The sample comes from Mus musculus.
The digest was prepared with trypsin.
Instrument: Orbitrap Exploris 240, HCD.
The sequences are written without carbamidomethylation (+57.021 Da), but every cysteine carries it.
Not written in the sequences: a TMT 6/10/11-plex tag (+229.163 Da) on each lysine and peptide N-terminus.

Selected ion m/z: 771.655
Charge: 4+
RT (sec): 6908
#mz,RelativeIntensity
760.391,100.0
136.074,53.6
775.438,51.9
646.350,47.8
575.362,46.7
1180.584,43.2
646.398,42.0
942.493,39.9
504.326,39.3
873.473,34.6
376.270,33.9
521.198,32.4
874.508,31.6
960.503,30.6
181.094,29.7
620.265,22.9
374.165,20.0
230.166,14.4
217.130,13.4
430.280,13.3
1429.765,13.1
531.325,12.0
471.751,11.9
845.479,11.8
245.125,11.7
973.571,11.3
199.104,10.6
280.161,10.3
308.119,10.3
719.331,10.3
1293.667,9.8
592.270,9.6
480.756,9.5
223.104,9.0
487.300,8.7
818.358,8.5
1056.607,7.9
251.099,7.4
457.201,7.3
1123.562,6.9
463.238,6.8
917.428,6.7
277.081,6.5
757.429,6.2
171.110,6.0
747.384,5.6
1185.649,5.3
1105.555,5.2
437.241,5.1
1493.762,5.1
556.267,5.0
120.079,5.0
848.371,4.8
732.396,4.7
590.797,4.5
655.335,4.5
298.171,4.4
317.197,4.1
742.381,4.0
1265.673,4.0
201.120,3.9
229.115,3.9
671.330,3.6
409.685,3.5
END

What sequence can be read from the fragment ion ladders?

In neutral form, the 4+ precursor at m/z 771.655 has a mass of 3082.591 Da.

y ladder (C-terminus first), start = water + proton (19.018):
y1 376.270: +357.252 = K(+229.16)
y2 504.326: +128.056 = Q
y3 575.362: +71.036 = A
y4 646.398: +71.036 = A
y5 775.438: +129.040 = E
y6 874.508: +99.070 = V
y7 973.571: +99.063 = V
y? 1493.762: +520.191 = a gap (residues unknown)
MH+ minus the last y ion: 1589.84 = a gap (residues unknown)

Reading the b ions from the N-terminus, with a proton (1.007) as the start:
b1 317.197: +316.190 = S with the terminal +229.16
b2 430.280: +113.083 = L/I
b3 531.325: +101.045 = T
b4 646.350: +115.025 = D
b5 760.391: +114.041 = N
b6 873.473: +113.082 = L/I
b7 960.503: +87.030 = S
b8 1123.562: +163.059 = Y
b9 1180.584: +57.022 = G
b10 1293.667: +113.083 = L/I

The complement of y 1493.762 lies 297.18 from b 1293.667: a gap (residues unknown)

Together the steps give SLTDNLSYGL[gap 297.18][gap 520.191]VVEAAQK, with each open stretch written as its mass. Each L may be isoleucine.

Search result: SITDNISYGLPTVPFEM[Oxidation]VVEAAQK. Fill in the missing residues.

297.18: PTV, 297.169 by calculation
520.191: PFEM[Oxidation], 520.199 by calculation
Total: 3082.630 Da calculated, 3082.591 Da from the precursor.

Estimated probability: 99%
Fragment matches:
y1 376.270
y2 504.326
y3 575.362
y4 646.398
y5 775.438
y6 874.508
y7 973.571
y11 1493.762
y11++ 747.384
b1 317.197
b2 430.280
b3 531.325
b4 646.350
b5 760.391
b6 873.473
b7 960.503
b8 1123.562
b9 1180.584
b10 1293.667
y2-NH3 487.300
y5-H2O 757.429
y8-CH4SO 1056.607
y9-CH4SO 1185.649
y11-CH4SO 1429.765
b5-H2O 742.381
b7-H2O 942.493
b8-H2O 1105.555
a5 732.396
a6 845.479
a10 1265.673
GL internal 171.110
PT-H2O internal 181.094
PT internal 199.104
IS internal 201.120
PF-CO internal 217.130
SY-CO internal 223.104
VE internal 229.115
PF internal 245.125
SY internal 251.099
EM[Oxidation] internal 277.081
PTV-H2O internal 280.161
PTV internal 298.171
SYG internal 308.119
PFE internal 374.165
PFEM[Oxidation] internal 521.198
PFEM[Oxidation]V internal 620.265
PTVPFE internal 671.330
PFEM[Oxidation]VV internal 719.331
imm F 120.079
imm Y 136.074
intact tag 230.166